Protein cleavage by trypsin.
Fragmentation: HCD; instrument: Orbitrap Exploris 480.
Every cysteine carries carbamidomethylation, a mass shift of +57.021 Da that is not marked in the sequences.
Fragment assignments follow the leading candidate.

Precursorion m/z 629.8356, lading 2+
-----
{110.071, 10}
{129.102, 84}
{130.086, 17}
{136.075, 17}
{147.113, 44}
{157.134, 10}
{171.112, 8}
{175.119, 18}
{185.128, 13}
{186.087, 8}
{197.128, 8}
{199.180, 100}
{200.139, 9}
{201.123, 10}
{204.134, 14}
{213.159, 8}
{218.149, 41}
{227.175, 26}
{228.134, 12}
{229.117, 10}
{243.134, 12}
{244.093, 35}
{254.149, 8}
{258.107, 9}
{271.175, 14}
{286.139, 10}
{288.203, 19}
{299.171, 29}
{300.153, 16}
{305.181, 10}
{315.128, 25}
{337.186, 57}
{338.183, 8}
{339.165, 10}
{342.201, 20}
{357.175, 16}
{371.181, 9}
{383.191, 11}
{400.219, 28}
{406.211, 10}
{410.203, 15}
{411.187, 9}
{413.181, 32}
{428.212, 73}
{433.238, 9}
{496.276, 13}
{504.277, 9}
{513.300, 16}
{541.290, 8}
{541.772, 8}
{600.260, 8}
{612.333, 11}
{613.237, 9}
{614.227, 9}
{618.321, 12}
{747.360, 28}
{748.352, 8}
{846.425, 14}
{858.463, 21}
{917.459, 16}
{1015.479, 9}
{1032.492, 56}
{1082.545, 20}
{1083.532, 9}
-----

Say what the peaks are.
m/z 129.102: y1-H2O+
m/z 130.086: y1-NH3+
m/z 147.113: y1+
m/z 199.180: a2+
m/z 227.175: b2+
m/z 286.139: int DAV
m/z 300.153: int IDA
m/z 305.181: y3+
m/z 315.128: int ENA
m/z 342.201: b3+
m/z 433.238: y4+
m/z 504.277: y5+
m/z 618.321: y6+
m/z 747.360: y7+
m/z 846.425: y8+
m/z 917.459: y9+
m/z 1015.479: y10-NH3+
m/z 1032.492: y10+

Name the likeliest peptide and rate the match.
1) IIDAVENAQASK | 98%

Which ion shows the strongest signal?
That peak, m/z 199.180, is a2+: the first 2 residues (II), charge 1+, minus CO.